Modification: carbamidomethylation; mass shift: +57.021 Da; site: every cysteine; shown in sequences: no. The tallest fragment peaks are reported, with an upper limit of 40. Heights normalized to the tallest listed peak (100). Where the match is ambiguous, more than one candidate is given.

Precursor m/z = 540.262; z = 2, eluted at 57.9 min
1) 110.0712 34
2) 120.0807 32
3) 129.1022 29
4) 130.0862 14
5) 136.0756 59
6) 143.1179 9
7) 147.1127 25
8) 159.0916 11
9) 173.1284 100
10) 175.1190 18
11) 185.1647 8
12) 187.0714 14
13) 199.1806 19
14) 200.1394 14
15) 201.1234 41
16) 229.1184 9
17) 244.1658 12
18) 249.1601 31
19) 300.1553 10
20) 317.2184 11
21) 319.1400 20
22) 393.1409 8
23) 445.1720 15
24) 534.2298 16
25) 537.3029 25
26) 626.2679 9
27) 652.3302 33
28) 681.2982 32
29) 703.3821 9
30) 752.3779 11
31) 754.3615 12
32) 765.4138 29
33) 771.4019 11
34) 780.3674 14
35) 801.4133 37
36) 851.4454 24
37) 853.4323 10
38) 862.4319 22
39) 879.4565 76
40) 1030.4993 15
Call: EGLVFSGAHY
Confidence: highly likely
PTMs: none
Molecular formula: C50H70N12O15
Cleavages seen: 5 of 9
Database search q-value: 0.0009
Observed mass: 1078.509 Da
Cleavage: one end was not made by the enzyme
Assignments:
Imm-H: 110.0712
Imm-F: 120.0807
Imm-Y: 136.0756
b2: 187.0714
b3: 300.1553
y2: 319.1400
y5: 534.2298
y6: 681.2982
y7: 780.3674

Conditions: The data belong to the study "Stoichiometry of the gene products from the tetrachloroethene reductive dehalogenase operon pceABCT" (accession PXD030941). Cleavage enzyme: trypsin. Acquisition instrument: Orbitrap Exploris 480.